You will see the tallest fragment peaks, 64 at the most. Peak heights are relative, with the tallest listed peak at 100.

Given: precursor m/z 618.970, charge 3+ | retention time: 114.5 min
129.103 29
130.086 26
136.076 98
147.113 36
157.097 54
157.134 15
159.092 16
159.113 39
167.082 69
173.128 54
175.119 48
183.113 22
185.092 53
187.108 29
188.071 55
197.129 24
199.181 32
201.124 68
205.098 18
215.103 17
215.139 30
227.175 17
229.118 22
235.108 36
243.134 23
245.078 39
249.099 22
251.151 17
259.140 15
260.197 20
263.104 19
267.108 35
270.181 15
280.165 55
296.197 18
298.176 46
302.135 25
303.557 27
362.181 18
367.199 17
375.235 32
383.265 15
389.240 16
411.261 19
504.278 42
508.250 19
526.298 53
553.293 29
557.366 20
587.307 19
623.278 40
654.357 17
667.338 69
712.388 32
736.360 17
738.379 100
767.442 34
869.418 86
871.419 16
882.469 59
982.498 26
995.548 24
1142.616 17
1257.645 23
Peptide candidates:
* ELVDEVGMLMAYEVTR (confidence 0.99)
Elemental formula: C80H131N19O27S2
Monoisotopic mass: 1853.8903 Da
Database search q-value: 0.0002
Protein match: Uracil phosphoribosyltransferase (upp, P67395)
Position in protein: 31-46
Order not shown by the fragments: E1-L2, V3-M8, V14-T15
Assigned peaks: imm Y (136.076), y1 (175.119), a2 (215.139), b2 (243.134), y2-NH3 (259.140), y3 (375.235), y4 (504.278), y5 (667.338), y6 (738.379), y7 (869.418), y8 (982.498)

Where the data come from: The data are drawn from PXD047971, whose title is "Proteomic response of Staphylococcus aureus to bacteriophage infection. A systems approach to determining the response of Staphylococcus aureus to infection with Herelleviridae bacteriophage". Material from Staphylococcus aureus was analysed. The sample: strain: SA191REV (sequence type 239); material: cells; medium: LB. Enzyme used for proteolysis: trypsin. The measurements were made on Q Exactive HF.